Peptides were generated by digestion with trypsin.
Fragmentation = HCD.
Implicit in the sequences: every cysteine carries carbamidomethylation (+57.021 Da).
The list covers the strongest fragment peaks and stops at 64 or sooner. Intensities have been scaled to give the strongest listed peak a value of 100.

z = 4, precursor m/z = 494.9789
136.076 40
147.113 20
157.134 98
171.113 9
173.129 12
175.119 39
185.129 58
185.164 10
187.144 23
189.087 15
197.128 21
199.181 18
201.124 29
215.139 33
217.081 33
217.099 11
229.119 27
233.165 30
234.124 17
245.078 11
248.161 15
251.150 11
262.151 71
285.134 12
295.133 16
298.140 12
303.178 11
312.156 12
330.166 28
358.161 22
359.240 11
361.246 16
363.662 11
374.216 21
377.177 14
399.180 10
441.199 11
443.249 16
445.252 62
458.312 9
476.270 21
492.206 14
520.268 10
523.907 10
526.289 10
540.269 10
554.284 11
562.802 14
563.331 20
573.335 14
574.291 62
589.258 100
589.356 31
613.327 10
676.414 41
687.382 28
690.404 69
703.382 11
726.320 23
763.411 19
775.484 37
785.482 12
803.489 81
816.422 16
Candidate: FNFHNYDSLLHPDDSR (0.90)
Modified residues: none | Molecular formula: C88H121N25O28 | Cleavages seen: 7 of 15 | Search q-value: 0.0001 | Measured neutral mass: 1975.886 Da | Residues the ladder does not order: F1-D7, S8-L10
Fragment matches:
589.258 y5
262.151 y2
136.076 Imm-Y
175.119 y1
726.320 y6
234.124 a2
295.133 y5^2+
492.206 y4
377.177 y3
363.662 y6^2+
399.180 internal NFH
520.268 y9^2+
Likely also present: ALLTIDLTK (2+, m/z 494.31): y1 147.113, b2 185.129, y2 248.161, y3 361.246, y4 476.270, y5 589.356, y6 690.404, y7 803.489